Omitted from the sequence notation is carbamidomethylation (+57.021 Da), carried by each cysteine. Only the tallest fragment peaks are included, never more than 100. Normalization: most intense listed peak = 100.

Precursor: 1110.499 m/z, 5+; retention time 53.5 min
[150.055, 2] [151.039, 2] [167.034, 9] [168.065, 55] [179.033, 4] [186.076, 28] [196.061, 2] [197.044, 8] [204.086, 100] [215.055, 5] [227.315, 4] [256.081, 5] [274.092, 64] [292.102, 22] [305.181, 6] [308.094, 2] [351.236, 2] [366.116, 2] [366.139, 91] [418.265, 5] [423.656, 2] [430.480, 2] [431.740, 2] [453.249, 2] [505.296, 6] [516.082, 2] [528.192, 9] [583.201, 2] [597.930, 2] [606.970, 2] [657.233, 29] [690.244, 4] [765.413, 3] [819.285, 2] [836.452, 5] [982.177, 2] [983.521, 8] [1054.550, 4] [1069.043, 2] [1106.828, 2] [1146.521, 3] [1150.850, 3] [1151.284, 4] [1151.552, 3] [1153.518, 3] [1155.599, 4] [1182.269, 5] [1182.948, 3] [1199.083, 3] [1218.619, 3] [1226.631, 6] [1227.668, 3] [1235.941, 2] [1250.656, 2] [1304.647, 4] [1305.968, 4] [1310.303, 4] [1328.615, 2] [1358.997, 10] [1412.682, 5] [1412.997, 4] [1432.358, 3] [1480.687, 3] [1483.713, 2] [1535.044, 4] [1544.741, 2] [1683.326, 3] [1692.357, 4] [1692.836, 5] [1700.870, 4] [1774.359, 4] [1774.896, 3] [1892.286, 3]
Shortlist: none found
Neutral mass: 5547.459 Da

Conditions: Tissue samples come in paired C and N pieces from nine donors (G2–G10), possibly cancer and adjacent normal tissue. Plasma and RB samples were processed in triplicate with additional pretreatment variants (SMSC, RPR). The sample: material: plasma. The proteins underwent trypsin digestion. The spectra were recorded with HCD fragmentation.